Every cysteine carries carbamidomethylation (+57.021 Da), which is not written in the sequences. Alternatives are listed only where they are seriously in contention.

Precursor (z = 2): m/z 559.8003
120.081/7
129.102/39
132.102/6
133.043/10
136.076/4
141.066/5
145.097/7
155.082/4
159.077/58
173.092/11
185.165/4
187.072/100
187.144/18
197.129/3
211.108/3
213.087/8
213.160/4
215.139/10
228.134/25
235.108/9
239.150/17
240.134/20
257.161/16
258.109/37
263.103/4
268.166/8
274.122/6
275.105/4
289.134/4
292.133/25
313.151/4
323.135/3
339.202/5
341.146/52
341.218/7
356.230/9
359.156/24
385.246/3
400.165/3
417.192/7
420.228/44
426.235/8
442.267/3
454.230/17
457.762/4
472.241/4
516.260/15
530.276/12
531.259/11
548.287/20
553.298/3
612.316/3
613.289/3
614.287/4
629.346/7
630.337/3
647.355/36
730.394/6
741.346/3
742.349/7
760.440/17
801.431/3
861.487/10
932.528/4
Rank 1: DAATIVQKCL (secure, 99%)
PTMs: only the fixed ones
Elemental formula: C47H83N13O16S
Mass error: +5.3 ppm
Matched intensity: 78%
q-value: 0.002
Peptide ends: one end was not made by the enzyme
Residues the ladder does not order: D1-A2
Ion assignments:
| m/z | ion |
|---|---|
| 132.102 | y1 |
| 292.133 | y2 |
| 420.228 | y3 |
| 548.287 | y4 |
| 647.355 | y5 |
| 760.440 | y6 |
| 861.487 | y7 |
| 932.528 | y8 |
| 187.072 | b2 |
| 258.109 | b3 |
| 359.156 | b4 |
| 472.241 | b5 |
| 274.122 | y2-H2O |
| 530.276 | y4-H2O |
| 531.259 | y4-NH3 |
| 457.762 | y8-H2O²⁺ |
| 341.146 | b4-H2O |
| 454.230 | b5-H2O |
| 553.298 | b6-H2O |
| 159.077 | a2 |
| 145.097 | int. AT-CO |
| 155.082 | int. AT-H2O |
| 173.092 | int. AT |
| 185.165 | int. IV-CO |
| 187.144 | int. TI-CO |
| 197.129 | int. TI-H2O |
| 213.160 | int. IV |
| 215.139 | int. TI |
| 228.134 | int. VQ |
| 257.161 | int. QK |
| 289.134 | int. KC |
| 341.218 | int. IVQ |
| 356.230 | int. VQK |
| 385.246 | int. ATIV |
| 417.192 | int. QKC |
| 442.267 | int. TIVQ |
| 516.260 | int. VQKC |
| 133.043 | Imm-C(cam) |

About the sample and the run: Cleavage enzyme: Asp-N. Note that the data were acquired on Orbitrap Exploris 480 with HCD fragmentation.